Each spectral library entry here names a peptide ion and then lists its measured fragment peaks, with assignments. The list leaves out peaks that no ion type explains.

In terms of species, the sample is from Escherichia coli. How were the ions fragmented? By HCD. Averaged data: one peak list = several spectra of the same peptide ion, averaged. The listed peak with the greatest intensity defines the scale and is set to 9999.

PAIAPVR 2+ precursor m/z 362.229
- 70.066,9999 <P immonium>
- 72.082,3584 <V immonium>
- 86.097,5561 <L/I immonium>
- 141.103,4587 <a2>
- 169.098,4499 <b2>
- 175.120,1948 <y1>
- 282.181,649 <b3>
- 354.214,617 <y3-NH3>
- 371.241,1189 <y3>
- 442.279,1943 <y4>
- 555.363,2505 <y5>
- 626.400,2085 <y6>
Certainty: 0.99

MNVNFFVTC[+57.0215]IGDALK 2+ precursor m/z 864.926
- 104.053,3335 <M immonium>
- 120.081,1980 <F immonium>
- 129.102,1222 <y1-H2O>
- 130.086,607 <y1-NH3>
- 143.118,441 <int(IG-CO)>
- 147.113,1431 <y1>
- 157.134,407 <int(AL-CO)>
- 171.113,530 <int(IG)>
- 185.129,385 <int(AL)>
- 201.124,485 <int(VT)>
- 218.096,632 <a2>
- 229.064,1254 <b2-NH3>
- 234.124,718 <int(NF-CO)>
- 244.093,461 <int(GDA)>
- 246.091,9999 <b2>
- 260.197,546 <y2>
- 262.086,449 <int(TC[+57.0215])>
- 262.119,1018 <int(NF)>
- 328.162,635 <int(NVN)>
- 331.234,1182 <y3>
- 345.159,2217 <b3>
- 361.187,705 <int(VNF)>
- 409.186,1034 <int(NFF)>
- 442.176,893 <b4-NH3>
- 446.262,669 <y4>
- 459.202,854 <b4>
- 475.231,361 <int(NVNF)>
- 503.283,2693 <y5>
- 589.244,655 <b5-NH3>
- 606.270,1091 <b5>
- 616.368,1224 <y6>
- 736.313,360 <b6-NH3>
- 753.338,333 <b6>
- 776.398,1614 <y7>
- 877.445,5141 <y8>
- 976.514,4043 <y9>
- 1123.582,4685 <y10>
- 1270.650,2041 <y11>
- 1367.671,341 <y12-NH3>
- 1384.694,2135 <y12>
- 1483.762,497 <y13>
Certainty: 0.99

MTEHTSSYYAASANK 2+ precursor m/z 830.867
- 129.102,8778 <y1-H2O>
- 136.076,3322 <Y immonium>
- 147.113,4140 <y1>
- 233.096,3117 <b2>
- 239.114,3093 <int(HT)>
- 261.156,9999 <y2>
- 332.193,5522 <y3>
- 419.225,6996 <y4>
- 490.262,5336 <y5>
- 1061.489,5141 <y10>
- 1062.509,4411 <y10+i>
- 1144.536,3457 <y11-H2O>
- 1162.548,4587 <y11>
- 1163.533,4946 <y11+i>
Certainty: 0.99